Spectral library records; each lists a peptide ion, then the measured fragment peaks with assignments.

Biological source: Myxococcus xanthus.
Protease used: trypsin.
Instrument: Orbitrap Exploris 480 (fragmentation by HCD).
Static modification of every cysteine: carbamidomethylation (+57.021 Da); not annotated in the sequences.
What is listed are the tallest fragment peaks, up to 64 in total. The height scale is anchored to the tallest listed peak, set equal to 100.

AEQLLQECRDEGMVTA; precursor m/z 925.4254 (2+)
1660.711 | 27
1659.742 | 36 = b14
1640.761 | 8
1631.740 | 10 = y14-H2O
1560.678 | 65 = b13
1532.694 | 9
1521.714 | 16 = y13
1442.710 | 12
1429.637 | 42 = b12
1408.624 | 37 = y12
1372.601 | 23 = b11
1295.536 | 57 = y11
1278.513 | 9 = y11-NH3
1243.559 | 9 = b10
1218.517 | 8
1206.471 | 8
1167.468 | 29 = y10
1128.541 | 13 = b9
1122.924 | 8
1122.595 | 11
1122.260 | 14
1105.448 | 10
1079.895 | 9
1079.570 | 7
1038.422 | 24 = y9
988.413 | 8
916.940 | 13
916.451 | 15
915.971 | 19
901.714 | 8
901.227 | 24
900.973 | 21
900.732 | 12
896.728 | 8
881.404 | 9 = y15-NH3^2
876.202 | 9
875.326 | 13
812.406 | 9 = b7
790.401 | 10
781.356 | 15
780.843 | 24 = b13^2
772.328 | 8 = b13-NH3^2
771.840 | 12 = b13-H2O^2
747.267 | 11
742.842 | 27
734.339 | 11
724.300 | 9
715.320 | 100 = b12^2
706.813 | 19 = b12-NH3^2
706.321 | 16 = b12-H2O^2
705.814 | 14
686.810 | 11 = b11^2
683.367 | 9 = b6
658.774 | 11
622.290 | 9 = b10^2
615.281 | 11
555.313 | 30 = b5
527.317 | 13 = a5
442.230 | 49 = b4
414.233 | 11 = a4
329.145 | 76 = b3
290.171 | 13 = y3
272.160 | 8 = y3-H2O
258.107 | 10 = internal EQ
Certainty: almost certain, 99%

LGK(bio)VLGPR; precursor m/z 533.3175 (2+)
989.501 | 4
952.540 | 38 = y7
926.493 | 29
915.501 | 4
908.470 | 7
895.517 | 17 = y6
870.393 | 4
857.444 | 10
795.371 | 15
794.493 | 15
787.424 | 4
786.405 | 11
740.432 | 9
737.439 | 10 = b5
713.390 | 8
709.442 | 4 = a5
694.341 | 9
676.370 | 4
671.388 | 15
648.322 | 4
638.380 | 4
629.398 | 4
624.354 | 24 = b4
621.335 | 5
616.391 | 7
612.371 | 18
596.357 | 10 = a4
577.296 | 7
558.299 | 29
541.346 | 55 = y5
525.285 | 57 = b3
524.803 | 4 = precursor-NH3^2
524.314 | 5 = precursor-H2O^2
511.271 | 12 = internal GK(bio)V
499.290 | 14
487.262 | 73
476.773 | 29 = y7^2
470.234 | 6
469.251 | 4
448.262 | 28 = y6^2
442.277 | 69 = y4
442.207 | 4
440.199 | 5
428.252 | 4
426.253 | 5
412.200 | 7 = internal GK(bio)
397.753 | 29
390.210 | 9
389.243 | 4
370.717 | 5
369.187 | 4
333.194 | 5
329.193 | 100 = y3
327.185 | 5
310.158 | 58
300.157 | 4
299.063 | 4
295.105 | 4
281.051 | 5
279.654 | 4
272.172 | 24 = y2
262.152 | 8
255.145 | 5 = y2-NH3
254.148 | 5
Certainty: highly likely, 90%